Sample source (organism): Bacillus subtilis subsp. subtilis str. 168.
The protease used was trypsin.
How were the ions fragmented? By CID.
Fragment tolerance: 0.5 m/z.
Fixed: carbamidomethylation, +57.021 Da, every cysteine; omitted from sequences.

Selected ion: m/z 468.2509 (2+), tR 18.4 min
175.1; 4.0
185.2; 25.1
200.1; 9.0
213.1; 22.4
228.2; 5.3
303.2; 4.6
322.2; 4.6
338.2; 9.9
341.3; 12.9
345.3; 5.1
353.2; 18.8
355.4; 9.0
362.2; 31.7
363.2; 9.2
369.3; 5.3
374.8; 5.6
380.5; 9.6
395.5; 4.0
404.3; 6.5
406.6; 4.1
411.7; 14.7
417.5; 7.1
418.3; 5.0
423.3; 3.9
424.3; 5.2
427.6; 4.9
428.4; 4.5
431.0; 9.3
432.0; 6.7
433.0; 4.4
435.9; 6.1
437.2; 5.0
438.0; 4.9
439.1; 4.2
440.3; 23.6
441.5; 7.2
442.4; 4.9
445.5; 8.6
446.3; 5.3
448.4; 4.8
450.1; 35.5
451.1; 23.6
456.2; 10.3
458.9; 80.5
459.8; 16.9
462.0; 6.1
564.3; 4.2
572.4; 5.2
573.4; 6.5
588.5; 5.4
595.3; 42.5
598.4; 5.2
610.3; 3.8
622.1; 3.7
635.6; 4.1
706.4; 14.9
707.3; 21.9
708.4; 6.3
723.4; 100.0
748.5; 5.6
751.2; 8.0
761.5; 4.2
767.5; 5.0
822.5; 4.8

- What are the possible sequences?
  IVQEQYR [fairly high, 95%]

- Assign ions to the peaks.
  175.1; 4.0 [y1]
185.2; 25.1 [a2]
200.1; 9.0 [n/a]
213.1; 22.4 [b2]
228.2; 5.3 [n/a]
303.2; 4.6 [n/a]
322.2; 4.6 [n/a]
338.2; 9.9 [y2]
341.3; 12.9 [b3]
345.3; 5.1 [n/a]
353.2; 18.8 [y5-H2O 2+]
355.4; 9.0 [n/a]
362.2; 31.7 [y5 2+]
363.2; 9.2 [n/a]
369.3; 5.3 [n/a]
374.8; 5.6 [n/a]
380.5; 9.6 [n/a]
395.5; 4.0 [n/a]
404.3; 6.5 [n/a]
406.6; 4.1 [n/a]
411.7; 14.7 [y6 2+]
417.5; 7.1 [n/a]
418.3; 5.0 [n/a]
423.3; 3.9 [n/a]
424.3; 5.2 [n/a]
427.6; 4.9 [n/a]
428.4; 4.5 [n/a]
431.0; 9.3 [n/a]
432.0; 6.7 [n/a]
433.0; 4.4 [n/a]
435.9; 6.1 [n/a]
437.2; 5.0 [n/a]
438.0; 4.9 [n/a]
439.1; 4.2 [n/a]
440.3; 23.6 [n/a]
441.5; 7.2 [n/a]
442.4; 4.9 [n/a]
445.5; 8.6 [n/a]
446.3; 5.3 [n/a]
448.4; 4.8 [y3-H2O]
450.1; 35.5 [n/a]
451.1; 23.6 [n/a]
456.2; 10.3 [n/a]
458.9; 80.5 [precursor-H2O 2+]
459.8; 16.9 [n/a]
462.0; 6.1 [n/a]
564.3; 4.2 [n/a]
572.4; 5.2 [n/a]
573.4; 6.5 [n/a]
588.5; 5.4 [n/a]
595.3; 42.5 [y4]
598.4; 5.2 [b5]
610.3; 3.8 [n/a]
622.1; 3.7 [n/a]
635.6; 4.1 [n/a]
706.4; 14.9 [y5-NH3]
707.3; 21.9 [n/a]
708.4; 6.3 [n/a]
723.4; 100.0 [y5]
748.5; 5.6 [n/a]
751.2; 8.0 [n/a]
761.5; 4.2 [b6]
767.5; 5.0 [n/a]
822.5; 4.8 [y6]

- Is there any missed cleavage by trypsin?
  No, none.

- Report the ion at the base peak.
  The peak at m/z 723.4 is assigned to y5, which represents the last 5 residues (QEQYR), charge 1+.

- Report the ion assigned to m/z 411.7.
  m/z 411.7 = y6 2+; the last 6 residues (VQEQYR), charge 2+.